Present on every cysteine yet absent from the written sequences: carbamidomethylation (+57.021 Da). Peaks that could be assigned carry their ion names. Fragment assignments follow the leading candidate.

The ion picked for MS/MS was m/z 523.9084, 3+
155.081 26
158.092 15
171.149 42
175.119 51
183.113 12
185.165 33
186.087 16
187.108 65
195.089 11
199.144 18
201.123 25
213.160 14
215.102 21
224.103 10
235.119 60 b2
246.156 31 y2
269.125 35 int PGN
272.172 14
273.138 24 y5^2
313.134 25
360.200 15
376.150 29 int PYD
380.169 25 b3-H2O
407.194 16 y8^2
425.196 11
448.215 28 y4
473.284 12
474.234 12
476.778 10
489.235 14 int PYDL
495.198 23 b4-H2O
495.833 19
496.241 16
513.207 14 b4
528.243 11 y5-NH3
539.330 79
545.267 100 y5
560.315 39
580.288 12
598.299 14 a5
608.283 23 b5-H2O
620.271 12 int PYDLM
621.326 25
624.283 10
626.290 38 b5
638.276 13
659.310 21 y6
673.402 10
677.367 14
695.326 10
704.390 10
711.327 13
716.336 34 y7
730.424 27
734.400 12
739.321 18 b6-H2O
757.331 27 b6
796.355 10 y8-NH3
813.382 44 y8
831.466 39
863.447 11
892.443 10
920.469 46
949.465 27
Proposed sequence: HPYDLMPGNPSDRA
Match probability: 0.99
Elemental formula: C67H100N20O22S
Matched intensity: 42%
Cleavages seen: 9 of 13
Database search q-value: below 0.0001
Protein: Glutathione S-transferase family protein (SPO2917, Q5LPD1)
Species: Ruegeria pomeroyi
Precursor neutral mass: 1568.703 Da
Stretches of unproven order: H1-P2, Y3-D4, S11-D12, R13-A14

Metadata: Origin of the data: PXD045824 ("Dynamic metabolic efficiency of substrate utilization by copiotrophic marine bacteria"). Species in the dataset: Alteromonas macleodii and Ruegeria pomeroyi DSS-3. The sample: strain: DSS-3; material: cells; medium: glucose + acetate. enzyme=trypsin. The instrument in this experiment was Orbitrap Fusion.